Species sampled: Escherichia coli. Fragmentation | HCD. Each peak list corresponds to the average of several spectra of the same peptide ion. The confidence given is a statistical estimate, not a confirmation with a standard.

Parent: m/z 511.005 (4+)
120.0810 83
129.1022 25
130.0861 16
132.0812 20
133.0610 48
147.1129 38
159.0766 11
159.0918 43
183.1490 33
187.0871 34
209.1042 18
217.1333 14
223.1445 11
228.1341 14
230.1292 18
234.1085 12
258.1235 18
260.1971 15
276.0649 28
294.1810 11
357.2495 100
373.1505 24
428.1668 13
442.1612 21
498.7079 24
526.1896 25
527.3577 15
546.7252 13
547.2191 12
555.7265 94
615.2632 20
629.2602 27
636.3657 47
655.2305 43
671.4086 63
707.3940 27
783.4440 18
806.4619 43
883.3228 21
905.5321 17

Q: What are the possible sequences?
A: DC[+57.0215]MTHTHINFIGSGLPLK, 0.99

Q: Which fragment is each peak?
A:
147.11	y1
260.20	y2
357.25	y3
527.36	y5
671.41	y7
276.06	b2
883.32	b7
442.16	b7^2+
498.71	b8^2+
555.73	b9^2+
629.26	b10^2+
129.10	y1-18
130.09	y1-17
546.73	b9-18^2+
228.13	internal-IN
120.08	F immonium
547.22	b9-18^2+ 13C